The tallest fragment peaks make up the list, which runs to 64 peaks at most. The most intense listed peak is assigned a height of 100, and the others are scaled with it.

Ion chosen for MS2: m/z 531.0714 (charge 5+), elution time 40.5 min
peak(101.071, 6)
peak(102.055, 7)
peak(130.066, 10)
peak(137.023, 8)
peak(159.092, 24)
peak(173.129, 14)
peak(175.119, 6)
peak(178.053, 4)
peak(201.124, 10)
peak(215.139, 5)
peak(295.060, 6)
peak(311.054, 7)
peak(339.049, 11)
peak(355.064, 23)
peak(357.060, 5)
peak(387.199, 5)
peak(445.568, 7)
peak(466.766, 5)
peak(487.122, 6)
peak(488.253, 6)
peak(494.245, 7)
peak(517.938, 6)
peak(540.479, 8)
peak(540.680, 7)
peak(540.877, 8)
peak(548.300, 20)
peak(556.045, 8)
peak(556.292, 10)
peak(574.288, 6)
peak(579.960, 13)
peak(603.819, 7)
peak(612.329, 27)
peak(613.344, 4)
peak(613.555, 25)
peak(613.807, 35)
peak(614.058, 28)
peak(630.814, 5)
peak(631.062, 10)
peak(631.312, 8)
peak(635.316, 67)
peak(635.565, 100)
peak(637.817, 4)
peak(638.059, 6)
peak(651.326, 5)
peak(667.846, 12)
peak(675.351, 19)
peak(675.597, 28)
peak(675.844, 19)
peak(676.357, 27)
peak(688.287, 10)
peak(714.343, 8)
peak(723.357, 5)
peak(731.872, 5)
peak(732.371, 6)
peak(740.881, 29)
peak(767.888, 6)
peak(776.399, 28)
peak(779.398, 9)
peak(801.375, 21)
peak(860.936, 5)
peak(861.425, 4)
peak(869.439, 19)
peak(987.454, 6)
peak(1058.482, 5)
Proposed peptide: LSDDDRVIWAEQQYEKERSKR [almost certain, 99%]
PTMs: none; Chemical formula: C113H179N35O39; Calculated monoisotopic mass: 2650.3099 Da; Error: +4.0 ppm; Source protein: Neuroendocrine convertase 1 (PCSK1, P29120); Taxon: Homo sapiens; Neutral mass: 2650.321 Da
Interpreted peaks:
- y1, 175.12
- y7^2, 466.77
- y8^2, 548.30
- y9^2, 612.33
- y10^2, 676.36
- y11^2, 740.88
- y12^2, 776.40
- y12^3, 517.94
- y13^2, 869.44
- y13^3, 579.96
- y18^3, 779.40
- b2, 201.12
- b7, 801.38
- y9-NH3^2, 603.82
- y10-NH3^2, 667.85
- y11-H2O^2, 731.87
- y11-NH3^2, 732.37
- y12-NH3^2, 767.89
- a2, 173.13
- Imm-Q, 101.07
- Imm-E, 102.06
- Imm-W, 159.09

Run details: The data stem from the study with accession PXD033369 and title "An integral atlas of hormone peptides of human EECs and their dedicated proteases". The biological material was derived from Homo sapiens. Sample details: genotype: CPE knockout. The peptides under study were measured in the absence of a protease digestion step. These spectra were measured on Orbitrap Exploris 480.